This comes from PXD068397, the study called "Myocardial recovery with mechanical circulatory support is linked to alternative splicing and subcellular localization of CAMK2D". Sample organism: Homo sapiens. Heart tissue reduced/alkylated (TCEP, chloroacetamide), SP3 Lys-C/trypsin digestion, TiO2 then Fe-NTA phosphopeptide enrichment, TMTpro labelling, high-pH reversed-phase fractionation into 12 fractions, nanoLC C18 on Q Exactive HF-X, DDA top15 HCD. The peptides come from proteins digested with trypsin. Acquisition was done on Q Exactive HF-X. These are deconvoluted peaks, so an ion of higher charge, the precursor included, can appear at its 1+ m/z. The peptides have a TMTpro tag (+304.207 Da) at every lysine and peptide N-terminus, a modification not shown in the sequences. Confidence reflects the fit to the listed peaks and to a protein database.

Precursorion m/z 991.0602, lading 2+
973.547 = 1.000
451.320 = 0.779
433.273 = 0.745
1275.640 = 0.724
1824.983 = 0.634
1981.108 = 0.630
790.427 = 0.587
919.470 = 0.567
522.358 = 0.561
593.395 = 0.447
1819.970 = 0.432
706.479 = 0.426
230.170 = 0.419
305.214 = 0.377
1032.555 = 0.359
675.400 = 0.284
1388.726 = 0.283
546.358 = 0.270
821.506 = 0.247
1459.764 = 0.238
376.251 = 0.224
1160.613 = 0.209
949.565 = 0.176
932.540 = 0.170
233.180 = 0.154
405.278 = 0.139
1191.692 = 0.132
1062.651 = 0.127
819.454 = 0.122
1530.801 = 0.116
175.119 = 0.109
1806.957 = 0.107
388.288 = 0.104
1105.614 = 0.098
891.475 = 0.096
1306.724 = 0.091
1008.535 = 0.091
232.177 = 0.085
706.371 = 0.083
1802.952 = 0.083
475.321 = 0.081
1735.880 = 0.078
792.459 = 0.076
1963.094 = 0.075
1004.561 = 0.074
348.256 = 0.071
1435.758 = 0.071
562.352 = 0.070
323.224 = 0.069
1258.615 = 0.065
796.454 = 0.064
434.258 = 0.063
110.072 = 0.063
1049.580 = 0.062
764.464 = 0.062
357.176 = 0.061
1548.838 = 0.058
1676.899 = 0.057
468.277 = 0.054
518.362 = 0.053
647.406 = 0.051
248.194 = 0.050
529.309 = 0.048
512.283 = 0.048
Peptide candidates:
* QLEDELQDLAAK	99%
PTMs: only the fixed ones | Elemental formula: C74[13C]14H147N17[15N]4O29 | Error: +1.7 ppm | Bond coverage: 11 of 11 | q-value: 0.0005 | Protein match: Serine/threonine-protein kinase MRCK beta (CDC42BPB, Q9Y5S2) | Taxon: Homo sapiens | Measured neutral mass: 1980.106 Da | Order taken from the database: none
Fragment matches: {"305.214": "intact tag", "357.176": "int(LQD)", "405.278": "a1", "433.273": "b1", "451.320": "y1", "518.362": "a2", "522.358": "y2", "546.358": "b2", "593.395": "y3", "647.406": "a3", "675.400": "b3", "706.479": "y4", "790.427": "b4", "821.506": "y5", "891.475": "a5", "919.470": "b5", "932.540": "y6-17", "949.565": "y6", "1004.561": "a6", "1032.555": "b6", "1062.651": "y7", "1160.613": "b7", "1191.692": "y8", "1258.615": "b8-17", "1275.640": "b8", "1306.724": "y9", "1388.726": "b9", "1435.758": "y10", "1459.764": "b10", "1530.801": "b11", "1548.838": "y11", "1981.108": "prec"}